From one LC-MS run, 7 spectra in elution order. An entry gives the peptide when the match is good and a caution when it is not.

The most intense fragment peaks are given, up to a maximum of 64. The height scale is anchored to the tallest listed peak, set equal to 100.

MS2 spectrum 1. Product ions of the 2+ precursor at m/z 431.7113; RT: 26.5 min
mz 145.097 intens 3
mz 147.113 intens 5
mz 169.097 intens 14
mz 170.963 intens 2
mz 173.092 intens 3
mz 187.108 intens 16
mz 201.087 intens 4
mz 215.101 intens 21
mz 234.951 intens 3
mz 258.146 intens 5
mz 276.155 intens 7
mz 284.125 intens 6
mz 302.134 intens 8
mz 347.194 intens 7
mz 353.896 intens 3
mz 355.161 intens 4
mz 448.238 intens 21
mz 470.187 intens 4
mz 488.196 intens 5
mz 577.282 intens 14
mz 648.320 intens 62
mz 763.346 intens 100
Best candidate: VTAEDAEK (medium, 75%); or something else (very low, 25%)
Peak annotations:
mz 145.097 intens 3 = ?
mz 147.113 intens 5 = y1
mz 169.097 intens 14 = ?
mz 170.963 intens 2 = ?
mz 173.092 intens 3 = ?
mz 187.108 intens 16 = ?
mz 201.087 intens 4 = ?
mz 215.101 intens 21 = ?
mz 234.951 intens 3 = ?
mz 258.146 intens 5 = y2-H2O
mz 276.155 intens 7 = y2
mz 284.125 intens 6 = internal-TAE-H2O
mz 302.134 intens 8 = internal-TAE
mz 347.194 intens 7 = y3
mz 353.896 intens 3 = ?
mz 355.161 intens 4 = ?
mz 448.238 intens 21 = ?
mz 470.187 intens 4 = ?
mz 488.196 intens 5 = ?
mz 577.282 intens 14 = ?
mz 648.320 intens 62 = ?
mz 763.346 intens 100 = y7

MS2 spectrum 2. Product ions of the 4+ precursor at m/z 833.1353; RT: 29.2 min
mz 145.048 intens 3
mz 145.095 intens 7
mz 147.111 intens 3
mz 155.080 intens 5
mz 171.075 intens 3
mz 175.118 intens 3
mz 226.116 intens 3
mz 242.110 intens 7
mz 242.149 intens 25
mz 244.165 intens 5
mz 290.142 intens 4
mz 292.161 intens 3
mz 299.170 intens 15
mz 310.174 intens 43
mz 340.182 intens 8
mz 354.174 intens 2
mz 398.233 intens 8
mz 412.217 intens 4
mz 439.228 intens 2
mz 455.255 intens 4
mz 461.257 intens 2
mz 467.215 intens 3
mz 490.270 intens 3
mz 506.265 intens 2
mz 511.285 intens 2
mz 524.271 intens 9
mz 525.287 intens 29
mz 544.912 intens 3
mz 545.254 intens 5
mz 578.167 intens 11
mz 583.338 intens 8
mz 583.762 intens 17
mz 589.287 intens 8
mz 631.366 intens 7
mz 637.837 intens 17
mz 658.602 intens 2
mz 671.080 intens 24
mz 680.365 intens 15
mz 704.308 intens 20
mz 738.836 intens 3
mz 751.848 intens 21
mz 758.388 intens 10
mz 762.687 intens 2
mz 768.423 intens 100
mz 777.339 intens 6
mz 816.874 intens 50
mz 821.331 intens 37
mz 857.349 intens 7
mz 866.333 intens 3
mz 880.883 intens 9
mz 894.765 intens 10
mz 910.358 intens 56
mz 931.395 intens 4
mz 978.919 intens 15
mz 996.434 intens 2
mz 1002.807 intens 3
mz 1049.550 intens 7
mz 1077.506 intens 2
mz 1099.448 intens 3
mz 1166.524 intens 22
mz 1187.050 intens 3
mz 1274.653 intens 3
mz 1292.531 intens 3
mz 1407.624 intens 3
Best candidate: unknown

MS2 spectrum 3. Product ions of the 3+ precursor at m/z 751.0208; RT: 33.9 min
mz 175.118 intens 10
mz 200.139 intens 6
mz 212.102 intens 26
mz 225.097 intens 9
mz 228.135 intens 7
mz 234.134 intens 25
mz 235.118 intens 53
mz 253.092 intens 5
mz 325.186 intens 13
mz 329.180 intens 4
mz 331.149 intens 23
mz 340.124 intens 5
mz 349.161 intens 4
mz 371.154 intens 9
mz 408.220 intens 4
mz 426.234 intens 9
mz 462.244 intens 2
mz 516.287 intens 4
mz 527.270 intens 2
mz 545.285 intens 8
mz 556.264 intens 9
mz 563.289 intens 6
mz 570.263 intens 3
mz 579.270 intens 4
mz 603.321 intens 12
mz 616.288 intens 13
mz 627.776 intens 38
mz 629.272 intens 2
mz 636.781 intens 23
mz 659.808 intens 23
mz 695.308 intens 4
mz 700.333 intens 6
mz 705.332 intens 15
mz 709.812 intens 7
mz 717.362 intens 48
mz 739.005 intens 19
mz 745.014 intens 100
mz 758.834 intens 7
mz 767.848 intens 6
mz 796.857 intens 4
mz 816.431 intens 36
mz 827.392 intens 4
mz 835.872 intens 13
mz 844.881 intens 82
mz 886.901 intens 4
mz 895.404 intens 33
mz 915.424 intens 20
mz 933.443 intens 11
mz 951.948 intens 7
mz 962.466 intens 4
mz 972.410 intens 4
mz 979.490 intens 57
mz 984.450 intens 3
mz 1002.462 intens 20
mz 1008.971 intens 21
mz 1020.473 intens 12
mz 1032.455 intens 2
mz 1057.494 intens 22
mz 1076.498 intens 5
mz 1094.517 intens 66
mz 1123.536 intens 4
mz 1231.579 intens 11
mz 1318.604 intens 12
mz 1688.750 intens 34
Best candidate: HPNITPGTDSHDYVNSNLNR (high, 99%)
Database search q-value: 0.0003
Peak annotations:
mz 175.118 intens 10 = y1
mz 200.139 intens 6 = internal-NI-CO
mz 212.102 intens 26 = internal-PN
mz 225.097 intens 9 = internal-SH
mz 228.135 intens 7 = internal-NI
mz 234.134 intens 25 = ?
mz 235.118 intens 53 = b2
mz 253.092 intens 5 = internal-HD
mz 325.186 intens 13 = internal-PNI
mz 329.180 intens 4 = internal-NIT
mz 331.149 intens 23 = b3-H2O
mz 340.124 intens 5 = internal-DSH
mz 349.161 intens 4 = b3
mz 371.154 intens 9 = internal-PGTD
mz 408.220 intens 4 = ?
mz 426.234 intens 9 = internal-PNIT
mz 462.244 intens 2 = b4
mz 516.287 intens 4 = y4
mz 527.270 intens 2 = ?
mz 545.285 intens 8 = b5-H2O
mz 556.264 intens 9 = ?
mz 563.289 intens 6 = b5
mz 570.263 intens 3 = b11-H2O^2+
mz 579.270 intens 4 = b11^2+
mz 603.321 intens 12 = y5
mz 616.288 intens 13 = y10^2+
mz 627.776 intens 38 = b12-H2O^2+
mz 629.272 intens 2 = ?
mz 636.781 intens 23 = b12^2+
mz 659.808 intens 23 = y11^2+
mz 695.308 intens 4 = ?
mz 700.333 intens 6 = b7-NH3
mz 705.332 intens 15 = y19^3+
mz 709.812 intens 7 = ?
mz 717.362 intens 48 = b7
mz 739.005 intens 19 = ?
mz 745.014 intens 100 = parent-H2O^3+
mz 758.834 intens 7 = b14-H2O^2+
mz 767.848 intens 6 = b14^2+
mz 796.857 intens 4 = ?
mz 816.431 intens 36 = y7
mz 827.392 intens 4 = ?
mz 835.872 intens 13 = y15-H2O^2+
mz 844.881 intens 82 = y15^2+
mz 886.901 intens 4 = y16-NH3^2+
mz 895.404 intens 33 = y16^2+
mz 915.424 intens 20 = b9-H2O
mz 933.443 intens 11 = b9
mz 951.948 intens 7 = y17^2+
mz 962.466 intens 4 = y8-NH3
mz 972.410 intens 4 = ?
mz 979.490 intens 57 = y8
mz 984.450 intens 3 = ?
mz 1002.462 intens 20 = b10-H2O
mz 1008.971 intens 21 = y18^2+
mz 1020.473 intens 12 = b10
mz 1032.455 intens 2 = ?
mz 1057.494 intens 22 = y19^2+
mz 1076.498 intens 5 = y9-H2O
mz 1094.517 intens 66 = y9
mz 1123.536 intens 4 = ?
mz 1231.579 intens 11 = y10
mz 1318.604 intens 12 = y11
mz 1688.750 intens 34 = y15

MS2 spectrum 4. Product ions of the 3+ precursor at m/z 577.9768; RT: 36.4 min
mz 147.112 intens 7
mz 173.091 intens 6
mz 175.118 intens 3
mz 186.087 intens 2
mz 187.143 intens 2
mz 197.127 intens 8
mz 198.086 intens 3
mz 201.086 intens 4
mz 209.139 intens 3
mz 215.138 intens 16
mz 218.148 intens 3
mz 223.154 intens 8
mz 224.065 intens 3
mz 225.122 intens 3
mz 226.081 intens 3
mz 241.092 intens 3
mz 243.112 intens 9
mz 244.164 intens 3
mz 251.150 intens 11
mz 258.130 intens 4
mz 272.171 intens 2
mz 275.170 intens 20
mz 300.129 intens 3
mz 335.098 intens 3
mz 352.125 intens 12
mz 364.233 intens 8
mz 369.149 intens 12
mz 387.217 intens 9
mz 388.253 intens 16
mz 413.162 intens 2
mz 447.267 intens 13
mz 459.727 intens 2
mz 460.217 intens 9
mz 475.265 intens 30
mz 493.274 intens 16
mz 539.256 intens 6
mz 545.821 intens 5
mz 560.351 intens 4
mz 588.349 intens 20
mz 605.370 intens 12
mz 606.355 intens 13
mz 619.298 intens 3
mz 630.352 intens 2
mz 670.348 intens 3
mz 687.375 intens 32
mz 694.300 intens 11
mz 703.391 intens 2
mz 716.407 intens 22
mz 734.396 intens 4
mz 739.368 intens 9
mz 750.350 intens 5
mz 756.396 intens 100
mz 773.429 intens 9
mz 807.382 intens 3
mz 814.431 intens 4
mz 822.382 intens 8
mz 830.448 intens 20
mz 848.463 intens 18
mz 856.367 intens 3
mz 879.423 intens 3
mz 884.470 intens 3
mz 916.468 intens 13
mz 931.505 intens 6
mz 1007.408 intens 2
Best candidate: no confident match

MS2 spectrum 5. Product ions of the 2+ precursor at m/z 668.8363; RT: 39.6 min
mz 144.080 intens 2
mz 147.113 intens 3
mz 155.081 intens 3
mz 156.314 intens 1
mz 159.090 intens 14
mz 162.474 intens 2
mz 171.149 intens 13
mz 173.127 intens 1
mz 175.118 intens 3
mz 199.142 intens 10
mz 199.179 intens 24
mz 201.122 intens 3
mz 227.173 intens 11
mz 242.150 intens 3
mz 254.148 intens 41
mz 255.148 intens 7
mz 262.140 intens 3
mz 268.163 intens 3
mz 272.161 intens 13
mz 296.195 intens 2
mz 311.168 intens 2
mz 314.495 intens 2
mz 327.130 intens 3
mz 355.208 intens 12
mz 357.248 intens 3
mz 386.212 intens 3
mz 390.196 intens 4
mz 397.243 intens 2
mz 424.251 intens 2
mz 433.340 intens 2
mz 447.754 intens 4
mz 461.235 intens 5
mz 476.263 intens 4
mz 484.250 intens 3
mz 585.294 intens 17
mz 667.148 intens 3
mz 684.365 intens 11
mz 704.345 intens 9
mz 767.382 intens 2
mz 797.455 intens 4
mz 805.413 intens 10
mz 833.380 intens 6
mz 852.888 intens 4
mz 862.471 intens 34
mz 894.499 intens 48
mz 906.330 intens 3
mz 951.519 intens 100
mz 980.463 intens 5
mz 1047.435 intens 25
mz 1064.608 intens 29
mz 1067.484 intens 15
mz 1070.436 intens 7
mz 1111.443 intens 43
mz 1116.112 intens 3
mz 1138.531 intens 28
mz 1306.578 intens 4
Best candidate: VVASFEGNFPNR (fairly high, 90%)
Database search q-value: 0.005
Peak annotations:
mz 144.080 intens 2 = ?
mz 147.113 intens 3 = ?
mz 155.081 intens 3 = ?
mz 156.314 intens 1 = ?
mz 159.090 intens 14 = ?
mz 162.474 intens 2 = ?
mz 171.149 intens 13 = a2
mz 173.127 intens 1 = ?
mz 175.118 intens 3 = y1
mz 199.142 intens 10 = b2
mz 199.179 intens 24 = ?
mz 201.122 intens 3 = ?
mz 227.173 intens 11 = ?
mz 242.150 intens 3 = ?
mz 254.148 intens 41 = ?
mz 255.148 intens 7 = ?
mz 262.140 intens 3 = ?
mz 268.163 intens 3 = ?
mz 272.161 intens 13 = ?
mz 296.195 intens 2 = ?
mz 311.168 intens 2 = ?
mz 314.495 intens 2 = ?
mz 327.130 intens 3 = ?
mz 355.208 intens 12 = ?
mz 357.248 intens 3 = ?
mz 386.212 intens 3 = y3
mz 390.196 intens 4 = ?
mz 397.243 intens 2 = ?
mz 424.251 intens 2 = ?
mz 433.340 intens 2 = ?
mz 447.754 intens 4 = ?
mz 461.235 intens 5 = ?
mz 476.263 intens 4 = ?
mz 484.250 intens 3 = ?
mz 585.294 intens 17 = ?
mz 667.148 intens 3 = ?
mz 684.365 intens 11 = ?
mz 704.345 intens 9 = y6
mz 767.382 intens 2 = ?
mz 797.455 intens 4 = ?
mz 805.413 intens 10 = ?
mz 833.380 intens 6 = y7
mz 852.888 intens 4 = ?
mz 862.471 intens 34 = ?
mz 894.499 intens 48 = ?
mz 906.330 intens 3 = ?
mz 951.519 intens 100 = ?
mz 980.463 intens 5 = y8
mz 1047.435 intens 25 = ?
mz 1064.608 intens 29 = ?
mz 1067.484 intens 15 = y9
mz 1070.436 intens 7 = ?
mz 1111.443 intens 43 = ?
mz 1116.112 intens 3 = ?
mz 1138.531 intens 28 = y10
mz 1306.578 intens 4 = ?

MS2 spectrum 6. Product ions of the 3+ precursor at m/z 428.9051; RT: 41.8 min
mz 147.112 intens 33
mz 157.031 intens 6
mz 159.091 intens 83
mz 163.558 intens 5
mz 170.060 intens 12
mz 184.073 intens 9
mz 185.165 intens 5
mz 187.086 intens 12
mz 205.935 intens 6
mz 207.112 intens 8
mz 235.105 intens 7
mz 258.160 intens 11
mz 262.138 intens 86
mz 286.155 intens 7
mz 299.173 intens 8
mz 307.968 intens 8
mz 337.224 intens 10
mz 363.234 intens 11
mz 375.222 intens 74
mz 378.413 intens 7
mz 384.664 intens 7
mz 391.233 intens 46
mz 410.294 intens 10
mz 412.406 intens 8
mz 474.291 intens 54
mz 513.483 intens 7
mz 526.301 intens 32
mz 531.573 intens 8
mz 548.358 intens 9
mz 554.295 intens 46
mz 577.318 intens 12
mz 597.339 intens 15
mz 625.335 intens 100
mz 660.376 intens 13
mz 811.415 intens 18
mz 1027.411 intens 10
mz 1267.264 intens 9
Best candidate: unknown

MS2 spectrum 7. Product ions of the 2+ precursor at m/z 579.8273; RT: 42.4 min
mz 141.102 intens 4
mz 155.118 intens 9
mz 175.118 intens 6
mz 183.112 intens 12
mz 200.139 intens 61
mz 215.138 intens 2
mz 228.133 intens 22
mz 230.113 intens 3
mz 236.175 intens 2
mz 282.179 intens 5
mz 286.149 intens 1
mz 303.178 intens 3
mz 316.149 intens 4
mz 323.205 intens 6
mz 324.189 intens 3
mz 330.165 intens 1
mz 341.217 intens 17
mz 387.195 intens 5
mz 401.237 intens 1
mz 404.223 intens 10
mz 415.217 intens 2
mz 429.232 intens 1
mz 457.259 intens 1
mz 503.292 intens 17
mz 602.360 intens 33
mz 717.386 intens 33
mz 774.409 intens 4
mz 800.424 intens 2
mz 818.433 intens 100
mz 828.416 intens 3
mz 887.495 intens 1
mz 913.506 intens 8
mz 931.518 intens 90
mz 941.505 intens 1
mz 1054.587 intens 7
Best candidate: QVIESNIVTR (medium, 80%); or something else (very low, 20%)
Peak annotations:
mz 141.102 intens 4 = ?
mz 155.118 intens 9 = ?
mz 175.118 intens 6 = y1
mz 183.112 intens 12 = ?
mz 200.139 intens 61 = a2
mz 215.138 intens 2 = ?
mz 228.133 intens 22 = b2
mz 230.113 intens 3 = ?
mz 236.175 intens 2 = ?
mz 282.179 intens 5 = ?
mz 286.149 intens 1 = ?
mz 303.178 intens 3 = ?
mz 316.149 intens 4 = ?
mz 323.205 intens 6 = b3-H2O
mz 324.189 intens 3 = b3-NH3
mz 330.165 intens 1 = internal-IES
mz 341.217 intens 17 = b3
mz 387.195 intens 5 = ?
mz 401.237 intens 1 = ?
mz 404.223 intens 10 = ?
mz 415.217 intens 2 = ?
mz 429.232 intens 1 = internal-VIES
mz 457.259 intens 1 = y8-H2O^2+
mz 503.292 intens 17 = ?
mz 602.360 intens 33 = y5
mz 717.386 intens 33 = ?
mz 774.409 intens 4 = ?
mz 800.424 intens 2 = y7-H2O
mz 818.433 intens 100 = y7
mz 828.416 intens 3 = ?
mz 887.495 intens 1 = ?
mz 913.506 intens 8 = y8-H2O
mz 931.518 intens 90 = y8
mz 941.505 intens 1 = ?
mz 1054.587 intens 7 = ?

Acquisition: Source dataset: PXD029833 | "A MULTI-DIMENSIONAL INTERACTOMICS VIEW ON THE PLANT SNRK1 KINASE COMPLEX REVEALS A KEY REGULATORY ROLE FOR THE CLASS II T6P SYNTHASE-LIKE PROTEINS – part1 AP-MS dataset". The specimen is from Arabidopsis thaliana. Proteolytic enzyme: trypsin.